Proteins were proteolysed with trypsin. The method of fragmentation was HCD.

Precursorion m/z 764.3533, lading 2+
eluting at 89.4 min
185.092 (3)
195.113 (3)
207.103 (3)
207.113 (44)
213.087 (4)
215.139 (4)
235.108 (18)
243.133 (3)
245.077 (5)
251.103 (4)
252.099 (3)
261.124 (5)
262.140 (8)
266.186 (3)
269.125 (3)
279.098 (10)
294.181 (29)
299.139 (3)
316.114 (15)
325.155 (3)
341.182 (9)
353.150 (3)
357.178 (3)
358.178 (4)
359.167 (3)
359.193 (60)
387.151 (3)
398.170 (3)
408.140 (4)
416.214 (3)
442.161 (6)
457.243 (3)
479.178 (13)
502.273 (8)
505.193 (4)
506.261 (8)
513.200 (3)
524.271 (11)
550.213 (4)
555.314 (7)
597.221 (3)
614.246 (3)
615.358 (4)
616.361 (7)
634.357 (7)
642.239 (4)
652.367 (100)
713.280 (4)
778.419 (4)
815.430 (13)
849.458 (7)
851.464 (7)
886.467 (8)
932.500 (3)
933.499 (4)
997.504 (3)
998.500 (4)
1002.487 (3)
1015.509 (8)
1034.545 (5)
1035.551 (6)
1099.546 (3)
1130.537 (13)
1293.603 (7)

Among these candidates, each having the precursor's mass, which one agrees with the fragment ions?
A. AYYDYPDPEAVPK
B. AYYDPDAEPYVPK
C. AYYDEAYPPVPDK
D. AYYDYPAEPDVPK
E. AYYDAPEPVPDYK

Option C.

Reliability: 99%
Peak labels: {"y6": 652.367, "y3": 359.193, "a2": 207.113, "int PPV": 294.181, "b2": 235.108, "int DEA": 316.114, "y7": 815.430, "int YDEA": 479.178, "y10": 1130.537, "int YD": 279.098, "y3-H2O": 341.182, "y8": 886.467, "y2": 262.140, "y9": 1015.509, "int PPVPD": 506.261, "y6-H2O": 634.357, "y11": 1293.603, "y5": 555.314, "int YYD": 442.161, "int DE": 245.077, "int YP": 261.124, "int YDE": 408.140, "int PD": 213.087, "int YD-CO": 251.103, "int YPP": 358.178, "b5": 642.239, "b6": 713.280, "int PP": 195.113, "a5": 614.246, "int YPPV": 457.243, "b4": 513.200, "int PD-CO": 185.092, "b3": 398.170, "y9-H2O": 997.504}
Probably mixed in: LENATM[+15.9949]AYLGQAAR/2 at m/z 762.88, with b2 243.133, b3 357.178, y5 502.273, y6 615.358, y7 778.419, y8 849.458